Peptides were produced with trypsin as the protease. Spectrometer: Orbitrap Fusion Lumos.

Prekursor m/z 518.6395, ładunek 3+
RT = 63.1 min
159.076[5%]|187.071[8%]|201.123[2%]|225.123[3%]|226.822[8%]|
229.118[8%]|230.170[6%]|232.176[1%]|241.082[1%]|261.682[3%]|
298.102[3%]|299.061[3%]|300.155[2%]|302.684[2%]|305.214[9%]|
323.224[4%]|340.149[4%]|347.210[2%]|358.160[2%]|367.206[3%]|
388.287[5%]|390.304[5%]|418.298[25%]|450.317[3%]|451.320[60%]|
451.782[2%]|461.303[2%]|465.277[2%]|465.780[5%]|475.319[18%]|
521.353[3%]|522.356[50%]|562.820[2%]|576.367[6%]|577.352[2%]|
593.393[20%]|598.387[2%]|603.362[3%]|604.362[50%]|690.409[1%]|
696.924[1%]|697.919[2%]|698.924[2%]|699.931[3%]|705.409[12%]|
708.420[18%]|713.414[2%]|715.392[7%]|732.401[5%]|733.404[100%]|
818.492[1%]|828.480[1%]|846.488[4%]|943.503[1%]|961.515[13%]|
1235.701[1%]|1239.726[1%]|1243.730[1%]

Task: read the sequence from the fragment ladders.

Precursor m/z 518.6395 at 3+ works out to 1552.897 Da neutral mass.

The y-ion series, read from the C-terminus, with a start of 19.018 (water plus a proton):
y1 451.320: +432.302 = K(+304.21)
y2 522.356: +71.036 = A
y3 593.393: +71.037 = A
y4 708.420: +115.027 = D
MH+ exceeds the last y ion by 845.48, corresponding to a stretch of undetermined residues

Reading the b ions from the N-terminus, with a proton (1.007) as the start:
b1 418.298: +417.291 = L/I with the terminal +304.21
b2 475.319: +57.021 = G
b3 604.362: +129.043 = E
b4 733.404: +129.042 = E
b5 846.488: +113.084 = L/I
b6 961.515: +115.027 = D
From the end of the b ladder to the whole peptide (MH+, less water): 574.38 = a stretch of undetermined residues

[TMTpro]-LGEELDAAK[TMTpro] is the matched peptide, and its calculated mass is 1552.896 Da. Telling L from I takes more than these masses.

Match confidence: confident, 99%
Peak annotations:
159.076	internal GE-CO
187.071	internal GE
201.123	internal LD-CO
229.118	internal LD
261.682	y2++
300.155	internal LDA
305.214	intact tag
340.149	internal ELD-H2O
358.160	internal ELD
390.304	a1+
418.298	b1+
451.320	y1+
475.319	b2+
522.356	y2+
576.367	a3+
593.393	y3+
604.362	b3+
690.409	y4-H2O+
705.409	a4+
708.420	y4+
715.392	b4-H2O+
733.404	b4+
818.492	a5+
828.480	b5-H2O+
846.488	b5+
943.503	b6-H2O+
961.515	b6+